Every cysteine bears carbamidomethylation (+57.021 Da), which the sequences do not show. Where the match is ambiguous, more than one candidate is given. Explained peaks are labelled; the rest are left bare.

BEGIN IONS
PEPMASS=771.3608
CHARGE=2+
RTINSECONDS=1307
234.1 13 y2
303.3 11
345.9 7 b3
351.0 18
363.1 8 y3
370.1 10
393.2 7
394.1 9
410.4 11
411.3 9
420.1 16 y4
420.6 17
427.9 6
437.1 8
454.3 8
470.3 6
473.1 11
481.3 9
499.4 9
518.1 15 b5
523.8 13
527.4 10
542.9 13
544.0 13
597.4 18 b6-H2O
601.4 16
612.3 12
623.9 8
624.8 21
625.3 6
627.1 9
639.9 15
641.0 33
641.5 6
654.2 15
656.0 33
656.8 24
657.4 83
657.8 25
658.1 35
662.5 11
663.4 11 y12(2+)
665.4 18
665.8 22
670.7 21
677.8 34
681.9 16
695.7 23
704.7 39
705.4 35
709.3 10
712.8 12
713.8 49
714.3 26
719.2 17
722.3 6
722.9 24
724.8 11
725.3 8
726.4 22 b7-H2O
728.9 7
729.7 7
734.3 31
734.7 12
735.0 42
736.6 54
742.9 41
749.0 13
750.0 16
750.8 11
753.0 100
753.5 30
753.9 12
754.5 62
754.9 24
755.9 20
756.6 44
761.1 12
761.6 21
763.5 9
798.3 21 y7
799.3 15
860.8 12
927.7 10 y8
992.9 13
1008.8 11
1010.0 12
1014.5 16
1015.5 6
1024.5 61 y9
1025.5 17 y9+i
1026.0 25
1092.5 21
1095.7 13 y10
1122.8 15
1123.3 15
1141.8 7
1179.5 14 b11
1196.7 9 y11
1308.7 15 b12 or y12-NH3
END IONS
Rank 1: SEQ[Deamidated]TAPEQHIGESK, 0.90
Modified residues: deamidation on Q3 | Elemental formula: C63H100N18O27 | Monoisotopic mass: 1540.7005 Da | Precursor error: +4.2 ppm | Share of listed intensity explained: 14% | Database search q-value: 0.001 | Stretches of unproven order: S1-E2, Q8-I10, S13-K14

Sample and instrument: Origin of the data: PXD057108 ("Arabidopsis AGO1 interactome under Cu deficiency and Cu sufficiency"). Organism of origin: Arabidopsis thaliana. The peptides come from proteins digested with trypsin. Instrument: Orbitrap Fusion, CID. Expect fragment mass errors of up to 0.5 m/z.